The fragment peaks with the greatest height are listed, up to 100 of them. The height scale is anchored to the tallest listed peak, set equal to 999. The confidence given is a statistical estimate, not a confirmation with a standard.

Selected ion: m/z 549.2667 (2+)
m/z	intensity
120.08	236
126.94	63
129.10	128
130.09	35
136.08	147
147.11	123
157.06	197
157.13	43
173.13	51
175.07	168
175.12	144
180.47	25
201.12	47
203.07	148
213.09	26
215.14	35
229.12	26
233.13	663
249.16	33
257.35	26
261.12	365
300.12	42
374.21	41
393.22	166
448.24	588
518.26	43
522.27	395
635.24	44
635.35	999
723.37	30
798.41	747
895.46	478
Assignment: SDPYLEFAR
Confidence: near certain, 99%
Mods: none
Formula: C50H72N12O16
Monoisotopic mass: 1096.5189 Da
Mass error: -0.1 ppm
Share of listed intensity explained: 85%
Bonds covered: 6 of 8
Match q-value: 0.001
Protein's organism: Stylophora pistillata
Neutral mass: 1096.519 Da
Residues whose order the peaks leave open: S1-D2, F7-A8
Labelled peaks: F immonium 120.08; Y immonium 136.08; a_2 175.07; y_1 175.12; b_2 203.07; DP internal 213.09; PY-CO internal 233.13; PY internal 261.12; b_3 300.12; PYL internal 374.21; y_3 393.22; y_7 2+ 448.24; y_4 522.27; y_5 635.35; y_6 798.41; y_7 895.46

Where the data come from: The sample material stems from Stylophora pistillata. The sample: material: whole body tissue; treatment: seawater pCO2 ~940 ppm; time: 62 days; medium: seawater at 28 C; method: Q Exactive HF, label-free. Digested with trypsin. Frag. method: HCD.